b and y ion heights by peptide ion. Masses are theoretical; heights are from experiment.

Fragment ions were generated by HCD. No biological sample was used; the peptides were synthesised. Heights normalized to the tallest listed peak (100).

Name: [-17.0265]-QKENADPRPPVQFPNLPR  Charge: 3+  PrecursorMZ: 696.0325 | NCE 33
175.119 4 y1
240.134 8 b2
272.172 1 y2
298.679 1 y5 2+
369.177 6 b3
483.220 2 b4
554.257 2 b5
582.830 6 y10 2+
596.352 6 y5
660.880 1 y11 2+
669.284 6 b6
709.407 100 y12 2+
743.420 3 y6
766.920 1 y13 2+
802.439 2 y14 2+
859.460 5 y15 2+
871.478 2 y7
922.438 1 b8
923.982 4 y16 2+
1164.652 6 y10

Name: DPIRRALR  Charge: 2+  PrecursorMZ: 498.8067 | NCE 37
175.119 9 y1
359.240 2 y3
392.767 1 y6 2+
441.293 100 y7 2+
482.272 1 b4
515.341 1 y4

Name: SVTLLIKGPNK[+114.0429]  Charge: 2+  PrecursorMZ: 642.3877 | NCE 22
187.108 14 b2
261.156 14 y1
288.155 23 b3
375.199 3 y2
401.239 31 b4
442.272 4 y7 2+
472.251 9 y3
498.814 8 y8 2+
514.324 41 b5
529.273 59 y4
549.338 70 y9 2+
598.872 2 y10 2+
627.408 35 b6
657.368 65 y5
755.503 8 b7
770.452 100 y6
812.524 7 b8
883.536 61 y7
909.577 1 b9
996.620 17 y8
1023.620 13 b10
1097.668 21 y9

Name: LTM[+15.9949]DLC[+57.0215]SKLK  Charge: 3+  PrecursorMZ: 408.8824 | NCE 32
147.113 76 y1
215.139 28 b2
238.166 3 y4 2+
260.197 51 y2
318.181 9 y5 2+
362.174 1 b3
374.723 17 y6 2+
388.292 21 y3
432.236 19 y7 2+
475.324 66 y4
477.201 30 b4
505.754 36 y8 2+
556.278 27 y9 2+
590.285 3 b5
635.354 100 y5
748.439 45 y6
863.466 89 y7
965.443 2 b8
1010.501 4 y8

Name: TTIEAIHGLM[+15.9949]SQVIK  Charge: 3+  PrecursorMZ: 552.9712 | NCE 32
147.113 27 y1
203.103 60 b2
260.197 23 y2
316.187 1 b3
359.265 6 y3
487.324 1 y4
514.781 70 y9 2+
542.279 2 b10 2+
571.324 17 y10 2+
574.356 7 y5
606.842 36 y11 2+
671.363 81 y12 2+
721.391 9 y6
727.905 100 y13 2+
778.429 20 y14 2+
834.475 6 y7
891.497 43 y8
1028.556 30 y9
1141.640 3 y10
1212.677 3 y11

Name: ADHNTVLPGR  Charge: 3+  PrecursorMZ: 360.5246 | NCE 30
165.100 14 y3 2+
175.119 24 y1
232.140 10 y2
270.114 2 b5 2+
324.130 8 b3
329.193 100 y3
438.173 10 b4
442.277 32 y4
539.221 22 b5
638.289 9 b6

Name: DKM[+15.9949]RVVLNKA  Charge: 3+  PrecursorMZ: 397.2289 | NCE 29
218.150 76 y2
244.129 24 b2
274.136 29 b4 2+
323.671 35 b5 2+
373.205 82 b6 2+
429.747 59 b7 2+
445.277 41 y4
473.779 100 y8 2+
486.768 47 b8 2+
537.826 12 y9 2+
544.345 18 y5
550.816 24 b9 2+
646.334 18 b5
745.403 24 b6
858.487 18 b7

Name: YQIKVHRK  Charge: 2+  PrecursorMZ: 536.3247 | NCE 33
147.113 7 y1
292.129 100 b2
303.214 10 y2
334.222 5 y5 2+
390.764 22 y6 2+
405.213 8 b3
440.273 31 y3
454.793 8 y7 2+
463.272 6 b7 2+
539.341 70 y4
632.377 5 b5
667.436 80 y5
769.436 3 b6
780.520 87 y6
908.579 4 y7

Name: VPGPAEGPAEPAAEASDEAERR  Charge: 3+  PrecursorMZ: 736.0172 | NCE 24
166.114 12 y2 2+
175.119 4 y1
197.128 20 b2
254.150 8 b3
330.675 40 y5 2+
331.220 12 y2
422.240 8 b5
467.223 8 y8 2+
551.282 16 b6
608.304 8 b7
651.308 28 y12 2+
799.874 40 y15 2+
828.385 100 y16 2+
892.906 32 y17 2+
905.436 8 b10
928.424 12 y18 2+
976.951 16 y19 2+
1005.462 88 y20 2+
1053.988 4 y21 2+
1546.702 8 b17

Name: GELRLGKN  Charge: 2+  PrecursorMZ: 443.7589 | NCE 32
133.061 100 y1
187.071 49 b2
261.156 10 y2
300.155 4 b3
318.177 7 y3
350.727 25 y6 2+
377.732 9 b7 2+
415.248 5 y7 2+
431.261 8 y4
456.257 44 b4
587.362 18 y5
626.362 59 b6
700.446 40 y6
754.457 96 b7

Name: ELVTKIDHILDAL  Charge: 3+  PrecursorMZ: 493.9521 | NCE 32
132.102 100 y1
203.139 18 y2
243.134 41 b2
342.202 14 b3
443.250 2 b4
468.761 47 b8 2+
519.303 2 y9 2+
525.303 13 b9 2+
581.845 3 b10 2+
619.361 4 y11 2+
639.359 54 b11 2+
674.877 4 b12 2+
675.903 2 y12 2+
684.429 2 b6
799.456 3 b7
909.504 3 y8
936.515 41 b8
1037.599 2 y9
1049.599 3 b9